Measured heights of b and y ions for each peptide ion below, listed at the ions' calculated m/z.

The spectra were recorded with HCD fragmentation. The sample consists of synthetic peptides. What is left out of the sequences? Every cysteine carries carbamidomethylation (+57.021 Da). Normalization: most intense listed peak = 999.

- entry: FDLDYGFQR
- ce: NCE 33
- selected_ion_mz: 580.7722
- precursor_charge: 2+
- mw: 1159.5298
|mass|I(rel)|label|
|---|---|---|
|175.119|109|y1|
|263.103|516|b2|
|303.178|64|y2|
|335.669|10|y5++|
|376.187|42|b3|
|449.725|10|y7++|
|450.246|76|y3|
|491.214|76|b4|
|507.267|543|y4|
|670.331|999|y5|
|785.358|808|y6|
|898.442|658|y7|
|1013.469|381|y8|
//

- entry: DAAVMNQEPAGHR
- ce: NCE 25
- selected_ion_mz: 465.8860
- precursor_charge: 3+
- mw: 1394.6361
|mass|I(rel)|label|
|---|---|---|
|175.119|68|y1|
|185.103|3|y3++|
|187.071|676|b2|
|258.108|525|b3|
|269.148|148|y5++|
|312.178|26|y2|
|333.670|3|y6++|
|357.177|114|b4|
|369.199|75|y3|
|397.699|32|y7++|
|440.236|58|y4|
|454.720|263|y8++|
|488.217|29|b5|
|520.241|765|y9++|
|537.289|999|y5|
|569.775|359|y10++|
|602.260|47|b6|
|605.293|467|y11++|
|640.812|8|y12++|
|666.332|204|y6|
|730.319|23|b7|
|794.390|111|y7|
|859.361|4|b8|
|908.433|132|y8|
|1039.474|47|y9|
//

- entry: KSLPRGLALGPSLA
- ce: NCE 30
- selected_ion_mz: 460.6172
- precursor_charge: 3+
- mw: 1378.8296
|mass|I(rel)|label|
|---|---|---|
|203.139|167|y2|
|216.134|13|b2|
|290.171|5|y3|
|329.218|20|b3|
|376.742|9|b7++|
|412.261|53|b8++|
|444.245|5|y5|
|468.803|193|b9++|
|497.314|689|b10++|
|545.840|151|b11++|
|582.372|5|b5|
|589.356|999|b12++|
|645.898|72|b13++|
|752.478|15|b7|
|823.515|49|b8|
|936.599|92|b9|
|993.620|98|b10|
|1177.705|10|b12|
//